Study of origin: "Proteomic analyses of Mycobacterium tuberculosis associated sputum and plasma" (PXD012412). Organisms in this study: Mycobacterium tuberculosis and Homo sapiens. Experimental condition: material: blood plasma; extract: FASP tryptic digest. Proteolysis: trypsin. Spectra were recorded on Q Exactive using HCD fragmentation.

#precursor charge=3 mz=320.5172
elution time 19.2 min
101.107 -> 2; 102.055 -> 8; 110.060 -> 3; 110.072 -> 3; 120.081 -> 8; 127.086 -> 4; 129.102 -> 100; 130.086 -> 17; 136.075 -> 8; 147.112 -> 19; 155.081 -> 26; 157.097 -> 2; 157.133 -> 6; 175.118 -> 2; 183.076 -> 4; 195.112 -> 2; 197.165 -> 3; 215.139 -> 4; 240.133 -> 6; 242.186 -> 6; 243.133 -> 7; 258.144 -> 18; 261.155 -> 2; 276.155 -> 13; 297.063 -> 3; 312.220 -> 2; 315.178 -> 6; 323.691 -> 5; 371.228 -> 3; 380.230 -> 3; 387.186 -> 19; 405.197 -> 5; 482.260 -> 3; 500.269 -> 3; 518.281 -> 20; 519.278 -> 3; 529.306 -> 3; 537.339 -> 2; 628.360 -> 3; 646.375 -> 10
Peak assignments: immonium K = 101.107; a1 = 102.055; y1-H2O = 129.102; y1-NH3 = 130.086; y1 = 147.112; b2-H2O = 183.076; int(LE-CO) = 215.139; int(LK) = 242.186; int(LE) = 243.133; y2-H2O = 258.144; y2 = 276.155; y5-NH3(2+) = 315.178; y5(2+) = 323.691; y6-H2O(2+) = 371.228; y6(2+) = 380.230; y3-H2O = 387.186; y3 = 405.197; y4-H2O = 500.269; y4 = 518.281; b5-H2O = 537.339; y5-H2O = 628.360; y5 = 646.375
Candidates: {"EALKLEEK": "near certain"}
Modifications: none
Matched intensity: 75%
Neutral mass: 958.530 Da
Order not shown by the fragments: E1-A2